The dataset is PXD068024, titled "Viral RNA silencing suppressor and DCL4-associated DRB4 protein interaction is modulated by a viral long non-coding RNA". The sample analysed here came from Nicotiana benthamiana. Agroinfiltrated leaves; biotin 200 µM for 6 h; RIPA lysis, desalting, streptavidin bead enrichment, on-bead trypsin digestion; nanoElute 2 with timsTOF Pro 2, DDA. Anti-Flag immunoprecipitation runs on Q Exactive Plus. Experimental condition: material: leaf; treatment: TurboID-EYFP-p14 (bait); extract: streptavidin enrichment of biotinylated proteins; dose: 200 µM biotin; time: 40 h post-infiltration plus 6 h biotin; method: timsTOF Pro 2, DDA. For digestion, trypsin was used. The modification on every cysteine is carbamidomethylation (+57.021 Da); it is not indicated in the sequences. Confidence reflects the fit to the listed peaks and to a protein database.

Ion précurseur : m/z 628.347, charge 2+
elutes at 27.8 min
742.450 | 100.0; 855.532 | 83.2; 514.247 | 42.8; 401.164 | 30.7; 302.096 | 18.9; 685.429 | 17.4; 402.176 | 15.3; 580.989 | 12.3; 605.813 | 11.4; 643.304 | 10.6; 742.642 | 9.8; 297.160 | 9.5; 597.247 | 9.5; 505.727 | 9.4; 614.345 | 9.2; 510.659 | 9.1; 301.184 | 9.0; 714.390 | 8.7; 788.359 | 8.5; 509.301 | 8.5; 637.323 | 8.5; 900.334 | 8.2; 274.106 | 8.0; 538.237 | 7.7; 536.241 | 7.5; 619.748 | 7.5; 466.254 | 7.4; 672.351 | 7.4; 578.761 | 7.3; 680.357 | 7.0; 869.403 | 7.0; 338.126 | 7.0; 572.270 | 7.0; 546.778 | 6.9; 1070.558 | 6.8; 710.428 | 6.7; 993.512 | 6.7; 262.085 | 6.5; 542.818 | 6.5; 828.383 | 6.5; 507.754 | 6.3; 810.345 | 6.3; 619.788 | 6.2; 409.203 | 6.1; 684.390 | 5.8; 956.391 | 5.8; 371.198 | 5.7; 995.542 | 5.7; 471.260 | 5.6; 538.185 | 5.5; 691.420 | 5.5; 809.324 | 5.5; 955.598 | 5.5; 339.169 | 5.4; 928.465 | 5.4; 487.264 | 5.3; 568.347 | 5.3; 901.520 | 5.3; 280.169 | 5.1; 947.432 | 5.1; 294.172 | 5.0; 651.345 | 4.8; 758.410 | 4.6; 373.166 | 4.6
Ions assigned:
685.429 → y6
742.450 → y7
855.532 → y8
302.096 → b3
401.164 → b4
514.247 → b5
274.106 → a3
Potential peptides:
1. N(+0.98)GEVLGPQTVLK [leaning, 65%]
Measured neutral mass: 1254.679 Da